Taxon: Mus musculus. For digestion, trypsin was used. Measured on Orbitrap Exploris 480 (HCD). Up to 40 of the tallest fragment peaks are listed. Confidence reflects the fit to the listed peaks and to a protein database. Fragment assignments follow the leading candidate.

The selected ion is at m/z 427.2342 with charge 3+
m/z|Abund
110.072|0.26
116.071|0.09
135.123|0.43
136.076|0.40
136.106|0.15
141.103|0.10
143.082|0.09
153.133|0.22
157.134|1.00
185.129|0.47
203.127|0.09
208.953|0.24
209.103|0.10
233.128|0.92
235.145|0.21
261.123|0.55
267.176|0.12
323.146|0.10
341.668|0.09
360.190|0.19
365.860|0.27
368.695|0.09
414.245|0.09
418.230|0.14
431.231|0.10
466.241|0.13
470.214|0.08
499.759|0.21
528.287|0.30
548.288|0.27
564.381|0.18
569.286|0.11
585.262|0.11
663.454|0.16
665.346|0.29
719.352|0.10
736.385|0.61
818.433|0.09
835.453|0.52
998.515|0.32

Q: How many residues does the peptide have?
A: Residues: 11.

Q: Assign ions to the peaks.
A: imm. H (110.072), y1-H2O (135.123), imm. Y (136.076), y1-NH3 (136.106), y1 (153.133), a2 (157.134), b2 (185.129), int. AH (209.103), int. PY-CO (233.128), int. PY (261.123), y2 (267.176), int. AHN (323.146), int. PYV (360.190), y9^3 (365.860), y6^2 (368.695), y3 (414.245), y7^2 (418.230), int. APYV (431.231), int. AHNF (470.214), y8^2 (499.759), y4 (528.287), y9^2 (548.288), y5 (665.346), y6-NH3 (719.352), y6 (736.385), y7-NH3 (818.433), y7 (835.453), y8 (998.515)

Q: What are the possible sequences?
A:
1. IAPYVAHNFNK[Label:13C(6)] [secure]